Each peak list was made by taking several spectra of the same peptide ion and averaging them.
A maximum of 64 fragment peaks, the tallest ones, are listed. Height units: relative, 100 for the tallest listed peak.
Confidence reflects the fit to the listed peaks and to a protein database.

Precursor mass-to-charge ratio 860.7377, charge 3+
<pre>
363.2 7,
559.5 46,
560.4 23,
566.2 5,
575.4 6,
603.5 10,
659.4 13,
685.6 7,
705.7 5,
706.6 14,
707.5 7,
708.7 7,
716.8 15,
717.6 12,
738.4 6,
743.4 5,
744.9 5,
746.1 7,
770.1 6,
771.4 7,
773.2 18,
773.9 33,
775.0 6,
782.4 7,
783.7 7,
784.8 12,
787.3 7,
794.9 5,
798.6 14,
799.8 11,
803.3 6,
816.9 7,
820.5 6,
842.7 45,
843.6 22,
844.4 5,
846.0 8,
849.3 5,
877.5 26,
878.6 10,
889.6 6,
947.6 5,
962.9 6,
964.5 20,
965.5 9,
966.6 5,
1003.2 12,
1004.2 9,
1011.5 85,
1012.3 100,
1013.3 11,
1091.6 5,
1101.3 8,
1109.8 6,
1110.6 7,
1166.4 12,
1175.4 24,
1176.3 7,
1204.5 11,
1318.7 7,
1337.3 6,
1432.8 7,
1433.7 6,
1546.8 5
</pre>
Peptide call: [+42.0106]-M[+15.9949]ISRSY[+79.9663]TNLLDLASGNFPVMGR [moderate, 65%]; alternatively [+42.0106]-M[+15.9949]ISRS[+79.9663]YTNLLDLASGNFPVMGR [very low, 10%]; alternatively [+42.0106]-M[+15.9949]IS[+79.9663]RSYTNLLDLASGNFPVMGR [very low, 10%]; alternatively [+42.0106]-M[+15.9949]ISRSYT[+79.9663]NLLDLASGNFPVMGR [very low, 10%]
Positional isomers that this scan does not fully resolve.
Taxon: Arabidopsis thaliana
Fragment annotation (best match): y3 363.2 | y5 559.5 | y7 820.5 | y8 877.5 | y9 964.5 | b8 1091.6 | b9 1204.5 | b10++ 659.4 | b11++ 716.8 | b12++ 773.2 | b17++ 1011.5 | b19++ 1109.8 | b20++ 1175.4 | b20-H2O++ or b20-NH3++ 1166.4 | y8 M+1 878.6 | y9 M+1 965.5

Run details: The sample originates from Arabidopsis thaliana. Dissociation method: CID. Low-resolution MS/MS; allow 0.5 m/z on fragment masses.